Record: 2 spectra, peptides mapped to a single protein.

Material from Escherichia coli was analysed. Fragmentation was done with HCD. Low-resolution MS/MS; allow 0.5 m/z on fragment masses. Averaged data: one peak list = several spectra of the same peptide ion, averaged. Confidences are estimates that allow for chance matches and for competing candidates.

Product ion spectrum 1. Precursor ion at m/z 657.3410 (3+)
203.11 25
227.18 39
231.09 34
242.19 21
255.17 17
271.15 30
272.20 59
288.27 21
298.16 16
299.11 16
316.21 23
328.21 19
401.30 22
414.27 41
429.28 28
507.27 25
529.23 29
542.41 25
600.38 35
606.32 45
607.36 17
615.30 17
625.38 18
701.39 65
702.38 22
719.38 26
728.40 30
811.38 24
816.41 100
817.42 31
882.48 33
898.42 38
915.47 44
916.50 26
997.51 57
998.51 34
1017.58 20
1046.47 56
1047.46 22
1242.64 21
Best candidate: LLMAIGEPVMVDTAQEPR (99%)
Peak assignments: 816.41 (y7), 701.39 (y6), 272.20 (y2), 1046.47 (y9), 915.47 (y8), 227.18 (b2), 898.42 (b17 2+ or y8-NH3), 600.38 (y5), 817.42 (y7 M+1), 728.40 (b7), 529.23 (y4), 429.28 (b4), 916.50 (y8 M+1), 542.41 (b5), 401.30 (y3 or a4), 1047.46 (y9 M+1), 702.38 (y6 M+1), 1242.64 (y11), 255.17 (y2-NH3)

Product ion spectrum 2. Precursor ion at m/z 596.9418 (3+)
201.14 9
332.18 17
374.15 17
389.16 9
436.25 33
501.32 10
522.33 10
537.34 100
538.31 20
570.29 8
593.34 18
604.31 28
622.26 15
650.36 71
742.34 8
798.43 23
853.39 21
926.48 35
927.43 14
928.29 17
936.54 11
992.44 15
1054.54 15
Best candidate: DEEFTLQEFLTTC[Carbamidomethyl]R (99%)
Peak assignments: 537.34 (y4), 650.36 (y5), 926.48 (y7), 436.25 (y3), 604.31 (b5-H2O), 538.31 (y4 M+1), 374.15 (b3), 622.26 (b5), 992.44 (b8), 1054.54 (y8), 927.43 (y7 M+1), 570.29 (b9 2+)

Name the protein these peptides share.
Serine/threonine kinase YeaG (yeaG, P0ACY3).

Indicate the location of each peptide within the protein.
DEEFTLQEFLTTCR (16-29), LLMAIGEPVMVDTAQEPR (42-59).

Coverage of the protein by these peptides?
Sequence coverage: 32/644 residues, 5%.